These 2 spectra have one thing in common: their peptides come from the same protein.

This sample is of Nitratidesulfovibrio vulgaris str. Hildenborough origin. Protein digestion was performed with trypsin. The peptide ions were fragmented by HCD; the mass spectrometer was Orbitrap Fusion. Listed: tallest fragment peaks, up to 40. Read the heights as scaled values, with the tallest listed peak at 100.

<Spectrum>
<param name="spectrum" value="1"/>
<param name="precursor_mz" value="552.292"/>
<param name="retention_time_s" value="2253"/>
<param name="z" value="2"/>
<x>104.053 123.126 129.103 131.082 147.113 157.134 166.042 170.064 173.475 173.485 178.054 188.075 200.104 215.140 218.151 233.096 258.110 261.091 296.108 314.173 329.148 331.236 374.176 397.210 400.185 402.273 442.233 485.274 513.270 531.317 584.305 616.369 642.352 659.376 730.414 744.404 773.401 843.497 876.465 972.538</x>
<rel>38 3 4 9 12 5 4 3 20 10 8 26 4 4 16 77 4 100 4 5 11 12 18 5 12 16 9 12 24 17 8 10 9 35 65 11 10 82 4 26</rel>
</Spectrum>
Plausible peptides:
1. MELAQEAIAK (firm)
Peaks accounted for:
- 104.053: immonium M
- 129.103: y1-H2O
- 147.113: y1
- 200.104: internal-AQ
- 218.151: y2
- 233.096: a2
- 258.110: internal-QE
- 261.091: b2
- 314.173: internal-ELA
- 329.148: internal-AQE
- 331.236: y3
- 374.176: b3
- 400.185: internal-AQEA
- 402.273: y4
- 442.233: internal-ELAQ
- 531.317: y5
- 642.352: y6-NH3
- 659.376: y6
- 730.414: y7
- 843.497: y8
- 972.538: y9

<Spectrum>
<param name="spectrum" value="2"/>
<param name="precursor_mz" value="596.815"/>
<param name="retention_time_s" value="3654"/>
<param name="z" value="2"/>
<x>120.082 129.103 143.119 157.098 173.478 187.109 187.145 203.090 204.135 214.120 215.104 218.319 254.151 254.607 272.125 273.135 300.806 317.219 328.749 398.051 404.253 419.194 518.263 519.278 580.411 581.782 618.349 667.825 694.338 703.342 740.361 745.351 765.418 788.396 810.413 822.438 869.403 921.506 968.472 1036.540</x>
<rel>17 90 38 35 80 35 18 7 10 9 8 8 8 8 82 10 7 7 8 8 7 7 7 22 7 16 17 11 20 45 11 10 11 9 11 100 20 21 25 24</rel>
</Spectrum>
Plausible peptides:
1. GVDVGFVDSIGK (firm)
Peaks accounted for:
- 120.082: immonium F
- 129.103: a2
- 157.098: b2
- 187.109: y2-NH3
- 204.135: y2
- 215.104: internal-VD
- 272.125: b3
- 317.219: y3
- 404.253: y4
- 419.194: internal-DVGF
- 519.278: y5
- 618.349: y6
- 765.418: y7
- 822.438: y8
- 921.506: y9
- 1036.540: y10

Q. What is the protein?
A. Hemolysin-type calcium-binding repeat protein (DVU_1012, Q72DB7).